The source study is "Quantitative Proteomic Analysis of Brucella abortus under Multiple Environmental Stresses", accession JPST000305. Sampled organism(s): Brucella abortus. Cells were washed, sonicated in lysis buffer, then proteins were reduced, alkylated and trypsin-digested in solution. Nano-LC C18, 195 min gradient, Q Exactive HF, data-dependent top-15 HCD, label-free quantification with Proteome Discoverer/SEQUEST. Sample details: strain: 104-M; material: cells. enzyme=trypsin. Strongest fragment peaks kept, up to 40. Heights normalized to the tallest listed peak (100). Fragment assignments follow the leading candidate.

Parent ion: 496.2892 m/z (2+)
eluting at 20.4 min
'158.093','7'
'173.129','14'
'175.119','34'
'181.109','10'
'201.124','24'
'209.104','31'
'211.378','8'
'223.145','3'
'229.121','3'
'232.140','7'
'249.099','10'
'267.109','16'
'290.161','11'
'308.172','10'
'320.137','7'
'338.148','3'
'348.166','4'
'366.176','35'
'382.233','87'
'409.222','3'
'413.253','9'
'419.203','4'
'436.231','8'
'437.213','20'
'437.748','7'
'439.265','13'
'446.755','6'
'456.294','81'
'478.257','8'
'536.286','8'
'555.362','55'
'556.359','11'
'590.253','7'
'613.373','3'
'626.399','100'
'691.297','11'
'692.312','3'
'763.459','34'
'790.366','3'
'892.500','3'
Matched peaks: 158.093 y1-17, 175.119 y1, 181.109 int(HA-28), 201.124 a2, 209.104 int(HA), 229.121 b2, 249.099 int(EH-18), 267.109 int(EH), 308.172 int(HAV), 320.137 int(EHA-18), 338.148 int(EHA), 348.166 b3-18, 366.176 b3, 382.233 y7(2+), 409.222 a4, 419.203 b4-18, 437.213 b4, 437.748 y8-18(2+), 439.265 y4-17, 446.755 y8(2+), 456.294 y4, 536.286 b5, 555.362 y5, 626.399 y6, 763.459 y7, 892.500 y8
Best match: VEHAVPLAR [very high]
Mods: none; Chemical formula: C44H74N14O12; Mass error: +2.8 ppm; Share of listed intensity explained: 85%; Source protein: 2-dehydro-3-deoxy-phosphogluconate aldolase (BruAb2_0084, Q579Z9); Organism: Brucella abortus